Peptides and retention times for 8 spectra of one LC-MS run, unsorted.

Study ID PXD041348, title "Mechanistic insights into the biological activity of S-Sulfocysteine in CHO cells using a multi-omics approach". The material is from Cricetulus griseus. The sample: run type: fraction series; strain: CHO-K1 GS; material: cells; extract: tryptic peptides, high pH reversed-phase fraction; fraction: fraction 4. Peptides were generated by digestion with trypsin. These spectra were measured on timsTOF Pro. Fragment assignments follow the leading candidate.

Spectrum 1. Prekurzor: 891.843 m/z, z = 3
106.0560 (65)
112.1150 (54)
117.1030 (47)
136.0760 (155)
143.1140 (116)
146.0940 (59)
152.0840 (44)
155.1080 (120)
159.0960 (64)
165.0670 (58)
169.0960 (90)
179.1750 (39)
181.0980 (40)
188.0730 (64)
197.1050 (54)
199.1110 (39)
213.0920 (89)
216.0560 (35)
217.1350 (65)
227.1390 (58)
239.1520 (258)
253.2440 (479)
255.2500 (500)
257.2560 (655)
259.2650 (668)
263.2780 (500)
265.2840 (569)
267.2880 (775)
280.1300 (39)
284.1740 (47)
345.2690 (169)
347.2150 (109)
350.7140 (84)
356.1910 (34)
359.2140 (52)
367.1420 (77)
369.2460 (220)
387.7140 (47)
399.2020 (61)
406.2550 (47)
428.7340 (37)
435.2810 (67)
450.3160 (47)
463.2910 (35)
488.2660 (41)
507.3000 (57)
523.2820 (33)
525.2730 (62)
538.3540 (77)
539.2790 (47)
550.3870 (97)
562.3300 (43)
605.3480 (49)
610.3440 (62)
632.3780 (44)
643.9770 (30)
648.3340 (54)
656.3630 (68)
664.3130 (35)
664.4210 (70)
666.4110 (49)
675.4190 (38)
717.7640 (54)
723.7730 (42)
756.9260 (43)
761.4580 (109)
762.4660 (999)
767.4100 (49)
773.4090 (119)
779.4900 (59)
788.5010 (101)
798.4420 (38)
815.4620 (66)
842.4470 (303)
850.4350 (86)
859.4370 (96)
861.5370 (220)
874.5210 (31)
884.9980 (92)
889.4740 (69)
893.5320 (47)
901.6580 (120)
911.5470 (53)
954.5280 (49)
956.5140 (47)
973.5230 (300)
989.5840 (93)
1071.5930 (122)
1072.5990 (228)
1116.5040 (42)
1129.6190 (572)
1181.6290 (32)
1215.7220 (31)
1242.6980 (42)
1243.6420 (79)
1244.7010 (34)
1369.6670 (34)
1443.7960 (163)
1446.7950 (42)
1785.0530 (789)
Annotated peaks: 550.39 is y2, 762.47 is y4, 861.54 is y5, 989.58 is y6, 463.29 is b2, 610.34 is b3, 773.41 is b4, 973.52 is b6, 1072.60 is b7, 1129.62 is b8, 1242.70 is b9, 1443.80 is b11, 842.45 is b5-H2O, 435.28 is a2, 356.19 is internal GAQV, 136.08 is imm Y
Likeliest peptide: (tmtpro)-SAFYSIVGLNSLGAQVPDVK(tmtpro) (99%)
tR = 161.2 min

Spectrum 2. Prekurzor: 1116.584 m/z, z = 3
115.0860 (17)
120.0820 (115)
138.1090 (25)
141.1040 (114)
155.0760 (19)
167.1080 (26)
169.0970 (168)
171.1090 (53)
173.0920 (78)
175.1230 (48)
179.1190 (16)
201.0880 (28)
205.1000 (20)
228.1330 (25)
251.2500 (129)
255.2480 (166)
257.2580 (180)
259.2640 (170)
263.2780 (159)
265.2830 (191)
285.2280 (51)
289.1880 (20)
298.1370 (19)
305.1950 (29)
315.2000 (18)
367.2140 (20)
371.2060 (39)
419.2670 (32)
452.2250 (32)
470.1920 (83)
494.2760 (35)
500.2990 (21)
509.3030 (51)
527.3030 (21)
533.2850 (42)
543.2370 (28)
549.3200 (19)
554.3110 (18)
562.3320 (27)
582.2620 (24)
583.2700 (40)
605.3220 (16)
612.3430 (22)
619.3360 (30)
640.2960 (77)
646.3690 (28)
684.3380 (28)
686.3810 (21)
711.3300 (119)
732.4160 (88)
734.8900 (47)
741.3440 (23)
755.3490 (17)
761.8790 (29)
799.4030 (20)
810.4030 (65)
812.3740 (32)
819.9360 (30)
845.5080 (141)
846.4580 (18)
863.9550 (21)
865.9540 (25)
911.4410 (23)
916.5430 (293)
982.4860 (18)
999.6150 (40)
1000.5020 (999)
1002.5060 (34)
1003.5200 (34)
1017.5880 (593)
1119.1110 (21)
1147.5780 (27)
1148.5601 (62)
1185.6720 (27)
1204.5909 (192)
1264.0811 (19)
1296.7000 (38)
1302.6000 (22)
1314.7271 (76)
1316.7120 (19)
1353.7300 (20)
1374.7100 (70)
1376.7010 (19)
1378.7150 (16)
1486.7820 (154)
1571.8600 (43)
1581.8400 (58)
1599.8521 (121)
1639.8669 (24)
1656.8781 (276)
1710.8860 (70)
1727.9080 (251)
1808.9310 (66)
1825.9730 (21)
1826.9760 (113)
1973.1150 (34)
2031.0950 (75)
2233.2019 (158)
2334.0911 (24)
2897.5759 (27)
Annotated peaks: 533.29 is y5, 646.37 is y6, 452.23 is y8^2, 1000.50 is y9, 1147.58 is y10, 1204.59 is y11, 1374.71 is y13, 619.34 is b3, 732.42 is b4, 845.51 is b5, 916.54 is b6, 1017.59 is b7, 1185.67 is b9, 1314.73 is b10, 1486.78 is b12, 1599.85 is b13, 1656.88 is b14, 1727.91 is b15, 1826.98 is b16, 2031.10 is b18, 1296.70 is b10-H2O, 1353.73 is b11-H2O, 1581.84 is b13-H2O, 1639.87 is b14-NH3, 1710.89 is b15-NH3, 1571.86 is a13, 141.10 is internal PA-CO, 169.10 is internal PA, 173.09 is internal AT, 201.09 is internal AE, 228.13 is internal GAV, 298.14 is internal PAE, 583.27 is internal PAEGDI, 120.08 is imm F
Likeliest peptide: (tmtpro)-QEGILATPAEGDIGAVFGLGFPPC(cam)LGGPFR (99%)
tR = 173.0 min

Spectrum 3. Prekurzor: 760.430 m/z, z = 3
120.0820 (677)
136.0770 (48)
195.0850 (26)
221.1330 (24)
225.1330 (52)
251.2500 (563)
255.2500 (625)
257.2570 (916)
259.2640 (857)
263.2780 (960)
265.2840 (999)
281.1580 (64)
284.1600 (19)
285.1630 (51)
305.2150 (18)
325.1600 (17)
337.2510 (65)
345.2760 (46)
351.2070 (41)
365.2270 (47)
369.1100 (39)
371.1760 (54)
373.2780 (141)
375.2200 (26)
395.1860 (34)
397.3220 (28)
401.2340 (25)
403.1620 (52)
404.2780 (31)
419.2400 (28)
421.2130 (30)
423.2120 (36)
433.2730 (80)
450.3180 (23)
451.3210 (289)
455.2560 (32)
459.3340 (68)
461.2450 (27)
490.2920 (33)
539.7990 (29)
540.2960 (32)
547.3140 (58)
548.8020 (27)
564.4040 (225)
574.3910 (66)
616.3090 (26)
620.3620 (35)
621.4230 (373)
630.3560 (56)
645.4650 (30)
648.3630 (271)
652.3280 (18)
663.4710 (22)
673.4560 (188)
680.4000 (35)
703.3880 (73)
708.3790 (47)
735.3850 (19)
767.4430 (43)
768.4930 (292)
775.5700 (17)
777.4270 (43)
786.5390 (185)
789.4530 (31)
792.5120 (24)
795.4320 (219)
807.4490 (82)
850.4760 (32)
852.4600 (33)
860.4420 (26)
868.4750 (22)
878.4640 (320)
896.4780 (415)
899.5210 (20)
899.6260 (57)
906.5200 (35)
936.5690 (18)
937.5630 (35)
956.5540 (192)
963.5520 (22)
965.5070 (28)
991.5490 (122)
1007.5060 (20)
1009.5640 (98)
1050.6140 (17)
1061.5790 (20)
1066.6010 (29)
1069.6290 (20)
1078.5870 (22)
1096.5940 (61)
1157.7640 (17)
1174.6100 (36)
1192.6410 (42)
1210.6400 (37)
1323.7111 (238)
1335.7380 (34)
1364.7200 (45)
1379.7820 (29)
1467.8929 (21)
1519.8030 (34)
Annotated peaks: 451.32 is y1, 564.40 is y2, 621.42 is y3, 768.49 is y4, 956.55 is y6, 1069.63 is y7, 433.27 is b1, 490.29 is b2, 547.31 is b3, 648.36 is b4, 795.43 is b5, 896.48 is b6, 1009.56 is b7, 1096.59 is b8, 1210.64 is b9, 1323.71 is b10, 807.45 is y12-H2O^2, 630.36 is b4-H2O, 777.43 is b5-H2O, 878.46 is b6-H2O, 991.55 is b7-H2O, 1078.59 is b8-H2O, 120.08 is imm F, 305.22 is whole tag
Likeliest peptide: (tmtpro)-QGGTFTISNLGMFGIK(tmtpro) (99%)
tR = 156.5 min

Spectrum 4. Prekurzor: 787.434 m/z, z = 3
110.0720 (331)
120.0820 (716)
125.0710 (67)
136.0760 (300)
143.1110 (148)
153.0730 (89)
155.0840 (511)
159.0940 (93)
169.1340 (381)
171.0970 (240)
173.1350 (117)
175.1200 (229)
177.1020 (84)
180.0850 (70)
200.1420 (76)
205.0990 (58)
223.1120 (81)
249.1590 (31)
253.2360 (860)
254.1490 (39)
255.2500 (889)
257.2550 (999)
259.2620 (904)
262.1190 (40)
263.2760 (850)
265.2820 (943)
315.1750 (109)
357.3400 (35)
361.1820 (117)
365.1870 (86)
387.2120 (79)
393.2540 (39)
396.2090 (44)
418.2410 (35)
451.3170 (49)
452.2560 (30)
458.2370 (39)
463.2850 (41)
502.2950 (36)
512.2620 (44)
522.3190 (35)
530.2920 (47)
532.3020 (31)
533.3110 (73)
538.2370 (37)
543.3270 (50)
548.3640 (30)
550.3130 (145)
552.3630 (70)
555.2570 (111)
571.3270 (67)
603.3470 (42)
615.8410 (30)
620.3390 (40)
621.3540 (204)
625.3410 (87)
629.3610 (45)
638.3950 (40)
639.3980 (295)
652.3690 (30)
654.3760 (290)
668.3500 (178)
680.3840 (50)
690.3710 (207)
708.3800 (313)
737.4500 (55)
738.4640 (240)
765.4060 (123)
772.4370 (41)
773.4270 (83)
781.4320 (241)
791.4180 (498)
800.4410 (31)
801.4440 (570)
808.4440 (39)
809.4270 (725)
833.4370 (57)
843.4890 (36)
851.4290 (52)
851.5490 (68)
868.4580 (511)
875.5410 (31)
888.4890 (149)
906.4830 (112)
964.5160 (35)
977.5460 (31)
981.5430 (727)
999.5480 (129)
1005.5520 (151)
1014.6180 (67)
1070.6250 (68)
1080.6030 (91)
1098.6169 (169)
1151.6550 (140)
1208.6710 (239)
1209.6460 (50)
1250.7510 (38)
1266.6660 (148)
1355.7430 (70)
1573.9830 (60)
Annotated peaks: 175.12 is y1, 555.26 is y4, 668.35 is y5, 781.43 is y6, 868.46 is y7, 981.54 is y8, 1151.66 is y10, 1208.67 is y11, 1355.74 is y12, 463.29 is b2, 550.31 is b3, 621.35 is b4, 708.38 is b5, 809.43 is b6, 906.48 is b7, 1005.55 is b8, 1209.65 is b10, 1266.67 is b11, 538.24 is y4-NH3, 851.43 is y7-NH3, 964.52 is y8-NH3, 532.30 is b3-H2O, 603.35 is b4-H2O, 690.37 is b5-H2O, 791.42 is b6-H2O, 888.49 is b7-H2O, 522.32 is a3, 262.12 is internal FGG, 458.24 is internal PVFGG, 571.33 is internal PVFGGI, 110.07 is imm H, 120.08 is imm F
Likeliest peptide: (tmtpro)-GTSASTPVFGGILSLINEHR (99%)
tR = 155.3 min

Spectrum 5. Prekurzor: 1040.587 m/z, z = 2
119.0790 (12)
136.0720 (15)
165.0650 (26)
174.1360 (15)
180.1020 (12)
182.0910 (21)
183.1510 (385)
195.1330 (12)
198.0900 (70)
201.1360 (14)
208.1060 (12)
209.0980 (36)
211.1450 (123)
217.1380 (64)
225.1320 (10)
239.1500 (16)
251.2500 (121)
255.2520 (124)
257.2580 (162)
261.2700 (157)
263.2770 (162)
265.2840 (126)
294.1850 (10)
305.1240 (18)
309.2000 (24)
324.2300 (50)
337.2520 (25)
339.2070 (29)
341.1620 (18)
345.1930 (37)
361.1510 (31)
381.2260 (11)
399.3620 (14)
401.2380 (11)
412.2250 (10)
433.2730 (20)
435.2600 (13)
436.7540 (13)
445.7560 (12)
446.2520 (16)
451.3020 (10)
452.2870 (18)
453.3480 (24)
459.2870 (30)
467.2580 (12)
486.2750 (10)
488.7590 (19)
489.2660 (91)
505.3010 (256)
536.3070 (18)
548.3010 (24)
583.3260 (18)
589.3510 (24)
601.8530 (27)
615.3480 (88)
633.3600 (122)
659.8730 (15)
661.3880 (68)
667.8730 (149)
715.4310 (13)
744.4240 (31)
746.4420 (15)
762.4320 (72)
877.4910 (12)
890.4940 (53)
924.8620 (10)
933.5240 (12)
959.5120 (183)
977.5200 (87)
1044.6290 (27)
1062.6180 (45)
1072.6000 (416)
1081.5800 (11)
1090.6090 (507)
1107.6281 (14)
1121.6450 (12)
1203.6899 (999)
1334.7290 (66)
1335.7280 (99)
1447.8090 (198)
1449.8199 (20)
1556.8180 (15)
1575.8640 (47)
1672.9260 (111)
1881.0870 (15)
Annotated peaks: 505.30 is y4, 633.36 is y5, 746.44 is y6, 877.49 is y7, 433.27 is b1, 548.30 is b2, 661.39 is b3, 762.43 is b4, 890.49 is b5, 977.52 is b6, 1090.61 is b7, 1203.69 is b8, 1334.73 is b9, 1447.81 is b10, 1575.86 is b11, 1672.93 is b12, 744.42 is b4-H2O, 959.51 is b6-H2O, 1072.60 is b7-H2O, 1881.09 is b14-H2O, 1062.62 is a7, 183.15 is internal PI-CO, 211.15 is internal PI, 324.23 is internal PIL, 452.29 is internal IQPI, 486.28 is internal IMIQ, 1335.73 is b9 13C
Likeliest peptide: (tmtpro)-QDLTQSLIMIQPILY (99%)
tR = 174.0 min

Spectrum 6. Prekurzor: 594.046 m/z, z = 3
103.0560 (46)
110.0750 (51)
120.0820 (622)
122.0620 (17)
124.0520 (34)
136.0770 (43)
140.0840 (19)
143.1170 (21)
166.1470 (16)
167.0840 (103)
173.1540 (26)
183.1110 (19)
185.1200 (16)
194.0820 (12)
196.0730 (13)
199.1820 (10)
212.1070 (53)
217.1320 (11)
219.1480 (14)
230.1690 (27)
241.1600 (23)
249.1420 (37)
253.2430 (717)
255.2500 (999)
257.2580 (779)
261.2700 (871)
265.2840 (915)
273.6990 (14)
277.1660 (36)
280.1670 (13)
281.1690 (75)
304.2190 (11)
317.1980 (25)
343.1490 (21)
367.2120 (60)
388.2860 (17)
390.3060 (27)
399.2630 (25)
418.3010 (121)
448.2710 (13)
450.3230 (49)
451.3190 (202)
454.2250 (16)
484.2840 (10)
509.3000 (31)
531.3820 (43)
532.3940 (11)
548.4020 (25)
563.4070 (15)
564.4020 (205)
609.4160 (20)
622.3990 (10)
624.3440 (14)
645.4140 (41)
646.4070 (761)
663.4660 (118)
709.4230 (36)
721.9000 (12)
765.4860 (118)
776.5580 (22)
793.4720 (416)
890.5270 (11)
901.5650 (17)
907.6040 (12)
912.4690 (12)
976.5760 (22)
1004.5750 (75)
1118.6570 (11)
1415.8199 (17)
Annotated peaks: 451.32 is y1, 564.40 is y2, 663.47 is y3, 776.56 is y4, 418.30 is b1, 531.38 is b2, 646.41 is b3, 793.47 is b4, 890.53 is b5, 1004.58 is b6, 390.31 is a1, 765.49 is a4, 976.58 is a6, 120.08 is imm F
Likeliest peptide: (tmtpro)-LLDFPNIVIK(tmtpro) (99%)
tR = 166.0 min

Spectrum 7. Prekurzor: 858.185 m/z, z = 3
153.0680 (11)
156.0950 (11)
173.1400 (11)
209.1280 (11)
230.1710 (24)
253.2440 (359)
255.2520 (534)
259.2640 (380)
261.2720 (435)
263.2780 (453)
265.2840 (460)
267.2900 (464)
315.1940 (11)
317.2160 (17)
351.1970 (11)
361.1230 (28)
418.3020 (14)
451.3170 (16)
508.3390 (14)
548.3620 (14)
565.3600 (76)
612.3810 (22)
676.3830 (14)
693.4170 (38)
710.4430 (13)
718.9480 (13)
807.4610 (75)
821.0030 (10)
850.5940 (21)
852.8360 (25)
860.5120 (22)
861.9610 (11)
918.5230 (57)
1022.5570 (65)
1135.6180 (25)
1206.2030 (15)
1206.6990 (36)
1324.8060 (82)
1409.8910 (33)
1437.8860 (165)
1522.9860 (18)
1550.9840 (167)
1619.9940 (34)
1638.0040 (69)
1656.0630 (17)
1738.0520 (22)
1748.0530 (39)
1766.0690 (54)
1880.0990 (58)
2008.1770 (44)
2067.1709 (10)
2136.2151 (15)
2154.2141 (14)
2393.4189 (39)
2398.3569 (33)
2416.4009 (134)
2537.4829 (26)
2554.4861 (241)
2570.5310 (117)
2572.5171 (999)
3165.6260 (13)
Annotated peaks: 451.32 is y1, 508.34 is y2, 565.36 is y3, 693.42 is y4, 807.46 is y5, 1022.56 is y7, 1135.62 is y8, 861.96 is y13^2, 418.30 is b1, 850.59 is b2, 612.38 is b5^2, 1324.81 is b6, 1437.89 is b7, 1550.98 is b8, 1638.00 is b9, 1766.07 is b10, 1880.10 is b11, 2008.18 is b12, 676.38 is y4-NH3, 710.44 is b7-H2O^2, 1619.99 is b9-H2O, 1748.05 is b10-H2O, 1409.89 is a7, 1522.99 is a8, 2572.52 is precursor
Likeliest peptide: (tmtpro)-LK(tmtpro)PFETLLSQNQGGK(tmtpro) (99%)
tR = 127.5 min

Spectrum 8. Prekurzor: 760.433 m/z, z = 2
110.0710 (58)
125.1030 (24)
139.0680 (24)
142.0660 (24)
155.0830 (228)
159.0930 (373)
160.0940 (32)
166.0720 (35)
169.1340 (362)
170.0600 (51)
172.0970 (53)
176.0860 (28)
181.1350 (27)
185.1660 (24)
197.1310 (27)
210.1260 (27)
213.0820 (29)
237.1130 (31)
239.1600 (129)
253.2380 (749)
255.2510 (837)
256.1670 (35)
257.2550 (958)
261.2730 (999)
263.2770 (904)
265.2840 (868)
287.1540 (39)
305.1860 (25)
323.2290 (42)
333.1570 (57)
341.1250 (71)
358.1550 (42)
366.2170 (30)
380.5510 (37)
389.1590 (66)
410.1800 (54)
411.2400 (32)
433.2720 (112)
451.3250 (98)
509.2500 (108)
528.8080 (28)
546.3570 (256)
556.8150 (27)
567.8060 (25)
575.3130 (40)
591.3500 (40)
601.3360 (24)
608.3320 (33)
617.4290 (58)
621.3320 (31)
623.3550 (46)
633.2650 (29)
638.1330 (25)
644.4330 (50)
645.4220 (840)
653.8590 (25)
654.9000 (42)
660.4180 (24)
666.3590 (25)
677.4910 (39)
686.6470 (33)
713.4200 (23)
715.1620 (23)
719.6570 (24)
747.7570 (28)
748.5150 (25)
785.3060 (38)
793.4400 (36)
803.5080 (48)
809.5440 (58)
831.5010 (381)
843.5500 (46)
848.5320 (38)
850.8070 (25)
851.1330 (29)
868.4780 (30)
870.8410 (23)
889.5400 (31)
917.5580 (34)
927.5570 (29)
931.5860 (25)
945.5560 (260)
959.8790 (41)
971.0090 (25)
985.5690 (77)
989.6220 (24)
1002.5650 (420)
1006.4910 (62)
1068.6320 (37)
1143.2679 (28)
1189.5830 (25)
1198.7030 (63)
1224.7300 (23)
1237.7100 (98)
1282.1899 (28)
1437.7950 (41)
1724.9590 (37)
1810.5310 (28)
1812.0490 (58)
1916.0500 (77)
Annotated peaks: 575.31 is y6, 433.27 is b1, 546.36 is b2, 645.42 is b3, 831.50 is b4, 945.56 is b5, 1002.57 is b6, 1198.70 is b8, 1237.71 is b9-H2O, 617.43 is a3, 803.51 is a4, 256.17 is internal VGV, 159.09 is imm W
Likeliest peptide: (tmtpro)-QIVWNGPVGVF (99%)
tR = 162.0 min